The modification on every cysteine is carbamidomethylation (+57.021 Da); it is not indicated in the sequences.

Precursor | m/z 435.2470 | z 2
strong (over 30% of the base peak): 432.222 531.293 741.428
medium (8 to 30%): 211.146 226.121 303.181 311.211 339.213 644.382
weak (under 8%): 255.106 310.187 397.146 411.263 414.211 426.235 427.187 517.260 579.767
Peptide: AGPLVEAGR (confidence 0.99)
Theoretical neutral mass: 868.4767 Da; Mass error: +3.2 ppm; Bonds covered: 5 of 8; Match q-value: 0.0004; Protein match: IKBKB interacting protein S homeolog isoform X1 (ikbip.S, A0A1L8GQW0); Residues: 42-50; Measured neutral mass: 868.479 Da; Order not fixed by the main ion series: A1-G2, A7-R9
Peak labels:
- 211.15: int(PL)
- 226.12: b3
- 303.18: y3
- 414.21: y4-H2O
- 426.24: precursor-H2O++
- 432.22: y4
- 531.29: y5
- 644.38: y6
- 741.43: y7

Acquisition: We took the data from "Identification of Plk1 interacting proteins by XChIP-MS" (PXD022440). The sample comes from Xenopus laevis. The sample: material: chromatin immunoprecipitate from sperm nuclei replicated in egg extract; extract: formaldehyde cross-linked chromatin immunoprecipitation, in-gel tryptic digest. The digesting enzyme was trypsin. Run on TripleTOF 4600.